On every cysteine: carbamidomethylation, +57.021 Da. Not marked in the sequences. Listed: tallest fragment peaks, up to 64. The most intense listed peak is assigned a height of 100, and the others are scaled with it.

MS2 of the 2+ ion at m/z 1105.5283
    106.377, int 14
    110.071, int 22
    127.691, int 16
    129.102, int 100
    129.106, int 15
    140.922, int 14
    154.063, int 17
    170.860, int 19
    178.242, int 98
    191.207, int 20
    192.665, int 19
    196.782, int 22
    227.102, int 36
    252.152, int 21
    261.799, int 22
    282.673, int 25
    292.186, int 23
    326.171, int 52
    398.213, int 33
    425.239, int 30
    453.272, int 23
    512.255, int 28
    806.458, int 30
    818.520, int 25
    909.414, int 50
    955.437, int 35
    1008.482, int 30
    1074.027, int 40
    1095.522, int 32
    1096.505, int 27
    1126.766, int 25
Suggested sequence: ATKPEVVM(+15.99)QDSVAYYNHNK - 0.90
Error: -2.4 ppm
Share of listed intensity explained: 43%
Backbone bonds with an ion: 6 of 18
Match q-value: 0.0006
Neutral mass: 2209.042 Da
Residues the ladder does not order: A1-K3, P4-D10, A13-Y15, H17-K19
Peak labels: 129.102 is y1-H2O, 326.171 is int(PEV), 909.414 is y7, 955.437 is y16(2+), 398.213 is y3, 1095.522 is y9, 1008.482 is y8, 425.239 is int(PEVV), 512.255 is y4, 110.071 is immonium H

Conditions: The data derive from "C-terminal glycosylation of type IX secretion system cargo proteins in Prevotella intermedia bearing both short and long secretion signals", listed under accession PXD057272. The specimen is from Prevotella intermedia ATCC 25611 = DSM 20706. Experimental condition: strain: ATCC 25611; medium: brain-heart infusion and tryptic soy broth with hemin, vitamin K and cysteine; time: 24 h growth. The digesting enzyme was trypsin. The peptide ions were fragmented by HCD; the mass spectrometer was Orbitrap Fusion Lumos.